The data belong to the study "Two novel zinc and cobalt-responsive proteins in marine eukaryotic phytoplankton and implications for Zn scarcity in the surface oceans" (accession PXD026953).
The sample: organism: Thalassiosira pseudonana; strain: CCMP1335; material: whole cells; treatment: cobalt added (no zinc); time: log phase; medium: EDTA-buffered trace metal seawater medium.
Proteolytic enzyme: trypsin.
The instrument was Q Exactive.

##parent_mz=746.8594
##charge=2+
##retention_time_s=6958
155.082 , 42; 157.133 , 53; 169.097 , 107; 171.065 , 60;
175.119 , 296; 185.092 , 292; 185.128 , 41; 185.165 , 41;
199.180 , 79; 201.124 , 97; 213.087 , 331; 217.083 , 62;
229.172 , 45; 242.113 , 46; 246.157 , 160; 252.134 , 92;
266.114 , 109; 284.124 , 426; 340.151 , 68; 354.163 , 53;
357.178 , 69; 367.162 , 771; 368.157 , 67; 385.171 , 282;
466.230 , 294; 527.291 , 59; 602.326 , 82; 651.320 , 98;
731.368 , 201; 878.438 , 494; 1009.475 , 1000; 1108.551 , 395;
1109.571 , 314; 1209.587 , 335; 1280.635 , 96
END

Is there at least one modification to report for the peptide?
No, nothing to report.

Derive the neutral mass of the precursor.
(m/z − 1.00728) × 2 = 1491.704 Da.

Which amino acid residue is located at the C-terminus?
Arginine (R)

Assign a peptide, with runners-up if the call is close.
* DPATVMFELNEAR (almost certain)

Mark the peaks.
169.097 = PA internal | 175.119 = y(1) | 185.092 = a(2) | 201.124 = TV internal | 213.087 = b(2) | 246.157 = y(2) | 266.114 = b(3)-H2O | 284.124 = b(3) | 357.178 = y(6)-H2O^2 | 367.162 = b(4)-H2O | 385.171 = b(4) | 466.230 = b(5)-H2O | 602.326 = y(5) | 731.368 = y(6) | 878.438 = y(7) | 1009.475 = y(8) | 1108.551 = y(9) | 1209.587 = y(10) | 1280.635 = y(11)

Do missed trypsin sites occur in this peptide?
Missed sites: 0.

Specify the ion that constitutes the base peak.
The ion at m/z 1009.475 is y(8), corresponding to the last 8 residues (MFELNEAR), charge 1+.